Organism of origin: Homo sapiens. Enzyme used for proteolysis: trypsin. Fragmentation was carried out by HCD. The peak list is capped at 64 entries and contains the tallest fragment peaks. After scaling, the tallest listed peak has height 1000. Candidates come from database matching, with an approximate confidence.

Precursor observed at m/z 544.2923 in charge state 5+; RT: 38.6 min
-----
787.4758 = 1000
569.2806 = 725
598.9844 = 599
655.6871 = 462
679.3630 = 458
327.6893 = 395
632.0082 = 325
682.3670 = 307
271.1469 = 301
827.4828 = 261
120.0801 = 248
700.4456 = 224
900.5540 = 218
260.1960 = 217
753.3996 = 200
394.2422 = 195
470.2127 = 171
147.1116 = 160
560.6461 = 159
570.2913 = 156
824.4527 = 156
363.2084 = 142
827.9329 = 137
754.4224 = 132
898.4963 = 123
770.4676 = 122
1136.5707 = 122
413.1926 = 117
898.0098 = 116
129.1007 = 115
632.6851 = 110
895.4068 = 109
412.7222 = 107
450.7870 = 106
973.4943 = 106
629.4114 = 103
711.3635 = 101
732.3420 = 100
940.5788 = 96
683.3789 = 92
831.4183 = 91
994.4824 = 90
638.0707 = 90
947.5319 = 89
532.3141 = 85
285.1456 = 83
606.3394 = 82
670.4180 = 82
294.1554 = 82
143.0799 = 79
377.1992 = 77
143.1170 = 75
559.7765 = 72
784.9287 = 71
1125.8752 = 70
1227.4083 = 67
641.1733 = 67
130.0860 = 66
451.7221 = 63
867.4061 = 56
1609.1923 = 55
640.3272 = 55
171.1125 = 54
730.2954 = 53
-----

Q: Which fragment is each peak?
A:
787.4758	y7
569.2806	b5
598.9844	y17(3+)
655.6871	y19(3+)
679.3630	y20(3+)
632.0082	y18(3+)
682.3670	b6
120.0801	imm(F)
700.4456	y6
900.5540	y8
753.3996	b7
394.2422	y7(2+)
470.2127	b4
147.1116	y1
560.6461	y16(3+)
824.4527	b8
827.9329	b17(2+)
413.1926	b3
129.1007	y1-H2O
412.7222	b8(2+)
450.7870	y8(2+)
629.4114	y5
711.3635	b14-H2O(2+)
683.3789	y13(2+)
532.3141	y9(2+)
285.1456	b5(2+)
294.1554	int. HGV
143.0799	int. AA
377.1992	b7(2+)
143.1170	int. AV-CO
130.0860	y1-NH3
171.1125	int. AV

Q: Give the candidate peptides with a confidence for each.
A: FQHGVIAAVDSRASAGSYISALRVNK
Confidence in the match: 99%
Alternative assignments: none

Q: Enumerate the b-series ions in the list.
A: b3, b4, b5, b6, b7, b8 and b17.

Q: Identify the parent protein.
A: Proteasome subunit beta type-8 (PSMB8, P28062), residues 80 to 105.

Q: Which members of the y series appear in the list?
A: y1, y5, y6, y7, y8, y9, y13, y16, y17, y18, y19 and y20.

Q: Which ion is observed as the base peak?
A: Ion y7 is the peak at m/z 787.4758: the last 7 residues (SALRVNK), charge 1+.